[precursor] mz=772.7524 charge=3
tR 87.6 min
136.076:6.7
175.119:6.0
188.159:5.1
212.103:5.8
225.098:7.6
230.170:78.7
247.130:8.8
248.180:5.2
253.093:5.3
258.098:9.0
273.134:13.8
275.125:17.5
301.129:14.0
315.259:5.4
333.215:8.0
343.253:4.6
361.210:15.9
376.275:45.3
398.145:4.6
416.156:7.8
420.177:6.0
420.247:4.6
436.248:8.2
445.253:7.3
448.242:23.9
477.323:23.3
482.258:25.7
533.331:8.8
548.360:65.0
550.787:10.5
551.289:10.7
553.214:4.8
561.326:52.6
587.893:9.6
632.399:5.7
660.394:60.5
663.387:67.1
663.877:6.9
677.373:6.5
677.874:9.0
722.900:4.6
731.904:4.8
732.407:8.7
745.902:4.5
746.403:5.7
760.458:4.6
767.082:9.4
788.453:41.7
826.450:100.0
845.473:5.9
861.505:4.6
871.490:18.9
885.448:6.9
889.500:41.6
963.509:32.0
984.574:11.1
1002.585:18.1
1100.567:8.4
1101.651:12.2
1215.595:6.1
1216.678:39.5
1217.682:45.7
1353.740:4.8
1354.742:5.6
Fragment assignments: 376.275 [y1], 477.323 [y2], 548.360 [y3], 663.387 [y4], 826.450 [y5], 963.509 [y6], 482.258 [y6 2+], 1100.567 [y7], 550.787 [y7 2+], 1215.595 [y8], 361.210 [b1], 448.242 [b2], 561.326 [b3], 660.394 [b4], 788.453 [b5], 889.500 [b6], 1002.585 [b7], 1101.651 [b8], 1216.678 [b9], 1353.740 [b10], 677.373 [b10 2+], 745.902 [b11 2+], 871.490 [b6-H2O], 984.574 [b7-H2O], 333.215 [a1], 420.247 [a2], 533.331 [a3], 632.399 [a4], 760.458 [a5], 861.505 [a6], 767.082 [p-NH3 3+], 225.098 [int(DH-CO)], 247.130 [int(HH-CO)], 253.093 [int(DH)], 273.134 [int(HY-CO)], 275.125 [int(HH)], 301.129 [int(HY)], 416.156 [int(HYD)], 553.214 [int(DHHY)], 136.076 [Y immonium], 230.170 [intact tag], 551.289 [y7 2+ 13C], 677.874 [b10 2+ 13C], 746.403 [b11 2+ 13C], 1217.682 [b9 13C], 1354.742 [b10 13C]
Candidates:
1) [TMT6plex]-MSLVQTIVDHHYDATK[TMT6plex] (0.99)
Molecular formula: C97[13C]8H168N24[15N]2O30S
Precursor mass error: +0.2 ppm
Bonds covered: 15 of 15
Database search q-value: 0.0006
Organism: Drosophila melanogaster
Residues the ladder does not order: none

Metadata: Derived from Drosophila melanogaster. The sample: run type: fraction series; strain: w1118; material: thorax (skeletal muscle), male; mixed conditions: age 1 week and 8 weeks; fraction: 7. The digesting enzyme was trypsin. Note that the data were acquired on Orbitrap Fusion with HCD fragmentation.